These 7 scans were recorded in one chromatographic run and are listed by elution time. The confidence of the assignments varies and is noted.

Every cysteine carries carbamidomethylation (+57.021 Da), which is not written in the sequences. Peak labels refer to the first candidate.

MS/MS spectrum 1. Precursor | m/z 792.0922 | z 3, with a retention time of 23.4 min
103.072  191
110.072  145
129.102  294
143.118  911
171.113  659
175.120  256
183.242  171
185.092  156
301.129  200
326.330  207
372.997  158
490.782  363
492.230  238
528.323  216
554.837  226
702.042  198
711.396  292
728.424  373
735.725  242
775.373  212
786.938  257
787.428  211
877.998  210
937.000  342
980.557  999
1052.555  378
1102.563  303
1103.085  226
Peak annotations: y8 = 980.557, a2 = 143.118, b2 = 171.113, y8^2 = 490.782, y17^2 = 937.000, y20^2 = 1102.563, y14^2 = 786.938, y1 = 175.120, y9^2 = 554.837, y4 = 528.323, imm(H) = 110.072
Proposed peptides: {"AVTTETAQHAQGAKPQVQPQKR": 0.90}
Calculated mass: 2373.2513 Da
Precursor error: +1.5 ppm
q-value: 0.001
From protein: Ferrochelatase, mitochondrial (FECH, P22830)
Observed mass: 2373.255 Da

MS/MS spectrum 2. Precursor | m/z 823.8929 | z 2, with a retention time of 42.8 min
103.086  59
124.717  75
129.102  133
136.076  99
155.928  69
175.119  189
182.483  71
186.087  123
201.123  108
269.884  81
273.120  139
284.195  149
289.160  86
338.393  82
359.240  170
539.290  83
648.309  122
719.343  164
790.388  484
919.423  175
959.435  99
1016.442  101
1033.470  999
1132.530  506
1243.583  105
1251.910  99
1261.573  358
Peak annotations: none made
Proposed peptides: not identified
Observed mass: 1645.771 Da

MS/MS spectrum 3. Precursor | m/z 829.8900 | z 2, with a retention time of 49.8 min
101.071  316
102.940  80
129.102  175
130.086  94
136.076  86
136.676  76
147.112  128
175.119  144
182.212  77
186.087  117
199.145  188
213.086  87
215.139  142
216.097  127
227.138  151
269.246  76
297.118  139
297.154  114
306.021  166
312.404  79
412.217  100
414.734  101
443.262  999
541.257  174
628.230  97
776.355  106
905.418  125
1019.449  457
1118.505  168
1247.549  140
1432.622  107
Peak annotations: y9 = 1019.449, imm(Q) = 101.071, a2 = 199.145, b5 = 541.257, y10 = 1118.505, b2 = 227.138, y1 = 175.119, y11 = 1247.549, y8 = 905.418, y13 = 1432.622, y7 = 776.355, b4 = 412.217
Proposed peptides: {"(+26)-ISGQEVNEAACDIAR": 0.35}
Observed mass: 1657.765 Da

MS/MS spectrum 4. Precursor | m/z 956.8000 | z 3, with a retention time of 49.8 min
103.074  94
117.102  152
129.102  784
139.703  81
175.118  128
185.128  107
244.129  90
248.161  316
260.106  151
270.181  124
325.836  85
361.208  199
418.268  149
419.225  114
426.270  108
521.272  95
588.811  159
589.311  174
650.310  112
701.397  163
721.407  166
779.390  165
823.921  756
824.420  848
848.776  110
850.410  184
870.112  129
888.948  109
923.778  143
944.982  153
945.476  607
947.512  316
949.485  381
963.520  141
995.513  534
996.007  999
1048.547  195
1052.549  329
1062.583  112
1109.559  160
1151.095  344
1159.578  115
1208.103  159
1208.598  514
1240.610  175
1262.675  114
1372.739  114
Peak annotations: y17^2 13C = 996.007, y14^2 13C = 824.420, y14^2 = 823.921, y16^2 13C = 945.476, y17^2 = 995.513, y5^2 = 361.208, y10^2 13C = 589.311, y5 = 721.407, y19^2 = 1109.559, y10^2 = 588.811, y16^2 = 944.982, b2 = 260.106, y1 = 175.118, y10-NH3 = 1159.578, internal AAT = 244.129
Proposed peptides: {"VCKDM(ox)N(deam)LTLEPEIMPAATDNRYIR with an M+1 precursor": 0.80, "VCKDM(ox)NLTLEPEIMPAATDNRYIR with an M+2 precursor": 0.10}
From protein: Aminoacylase-1 (ACY1, Q03154)
Observed mass: 2867.378 Da (M+1 peak)

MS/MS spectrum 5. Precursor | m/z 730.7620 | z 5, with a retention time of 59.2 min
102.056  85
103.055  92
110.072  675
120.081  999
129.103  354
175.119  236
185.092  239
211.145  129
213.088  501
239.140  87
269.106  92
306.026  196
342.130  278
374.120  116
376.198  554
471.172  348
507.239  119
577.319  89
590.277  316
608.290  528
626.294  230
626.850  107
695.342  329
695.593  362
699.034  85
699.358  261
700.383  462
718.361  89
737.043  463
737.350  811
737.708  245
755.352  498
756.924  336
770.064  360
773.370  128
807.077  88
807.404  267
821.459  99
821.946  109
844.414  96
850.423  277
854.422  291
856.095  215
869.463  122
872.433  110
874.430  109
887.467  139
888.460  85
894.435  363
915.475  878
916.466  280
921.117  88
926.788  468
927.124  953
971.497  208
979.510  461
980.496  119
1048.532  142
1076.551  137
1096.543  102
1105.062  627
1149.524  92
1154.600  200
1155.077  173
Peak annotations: imm(F) = 120.081, y24^3 13C = 927.124, y15^2 = 915.475, imm(H) = 110.072, y19^2 = 1105.062, b3-H2O = 376.198, b5-H2O = 608.290, internal PD = 213.088, b6-H2O = 755.352, y24^3 = 926.788, y19^3 = 737.043, y11^2 = 700.383, y16^2 = 979.510, y23^3 = 894.435, y20^3 = 770.064, internal PDEE = 471.172, y12^2 = 756.924, b7-H2O = 854.422, internal PDE = 342.130, internal PD-CO = 185.092, y1 = 175.119, b5 = 626.294, y22^3 = 856.095, y20^2 = 1154.600, y18^2 = 1076.551, b6 = 773.370, y7 = 869.463, b4-H2O = 507.239, internal DEE = 374.120, b7 = 872.433, y10^2 = 626.850, y19-NH3^2 = 1096.543, y13^2 = 821.459, internal HM = 269.106, y9^2 = 577.319, b2-H2O = 239.140, imm(E) = 102.056, y17^3 = 699.034
Proposed peptides: {"(ac)-TIHMTFVPDEEVGGHQGMELFVQRPEFHALR": 0.85}
Calculated mass: 3648.7606 Da
Precursor error: +3.6 ppm
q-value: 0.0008
From protein: Aminoacylase-1 (ACY1, Q03154)
Observed mass: 3648.774 Da

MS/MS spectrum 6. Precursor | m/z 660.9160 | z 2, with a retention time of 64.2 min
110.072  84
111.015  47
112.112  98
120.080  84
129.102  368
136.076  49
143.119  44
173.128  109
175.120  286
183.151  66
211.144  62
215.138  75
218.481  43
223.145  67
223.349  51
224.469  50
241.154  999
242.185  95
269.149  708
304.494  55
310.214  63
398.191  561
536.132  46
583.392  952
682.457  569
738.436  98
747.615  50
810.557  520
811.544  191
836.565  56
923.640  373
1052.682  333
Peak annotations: a2 = 241.154, y5 = 583.392, b2 = 269.149, y6 = 682.457, b3 = 398.191, y7 = 810.557, y8 = 923.640, y9 = 1052.682, y1 = 175.120, b6 = 738.436, internal LK = 242.185, internal PL-CO = 183.151, internal VPL = 310.214, internal PL = 211.144
Proposed peptides: {"(+26)-ELELKVPLVVR": 0.85}
Calculated mass: 1319.8177 Da
Precursor error: -0.2 ppm
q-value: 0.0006
From protein: Succinate--CoA ligase [GDP-forming] subunit beta, mitochondrial (SUCLG2, Q96I99)
Observed mass: 1319.817 Da

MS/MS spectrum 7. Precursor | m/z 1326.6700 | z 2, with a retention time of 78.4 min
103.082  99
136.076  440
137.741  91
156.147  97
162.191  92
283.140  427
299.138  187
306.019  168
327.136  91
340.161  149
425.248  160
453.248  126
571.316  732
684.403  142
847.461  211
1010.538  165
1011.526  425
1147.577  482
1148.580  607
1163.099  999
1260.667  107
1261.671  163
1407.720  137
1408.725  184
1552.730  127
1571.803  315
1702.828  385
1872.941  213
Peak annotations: y5 = 571.316, y9 13C = 1148.580, y9 = 1147.577, imm(Y) = 136.076, internal PGQ = 283.140, y7 = 847.461, a2 = 299.138, y11 13C = 1408.725, y8 = 1010.538, y10 13C = 1261.671, internal PGQG = 340.161, y6 = 684.403, y11 = 1407.720, y10 = 1260.667, b2 = 327.136
Proposed peptides: {"YYPGQGLGLMYFIHYYLPEGLR with an M+2 precursor": 0.80, "YYPGQ(deam)GLGLMYFIHYYLPEGLR with an M+1 precursor": 0.10}
From protein: 11-beta-hydroxysteroid dehydrogenase type 2 (HSD11B2, P80365)
Observed mass: 2651.325 Da (M+2 peak)

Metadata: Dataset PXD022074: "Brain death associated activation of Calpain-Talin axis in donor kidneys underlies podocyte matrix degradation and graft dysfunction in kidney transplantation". The origin of the sample is Homo sapiens. For digestion, trypsin was used. Acquisition instrument: Q Exactive HF.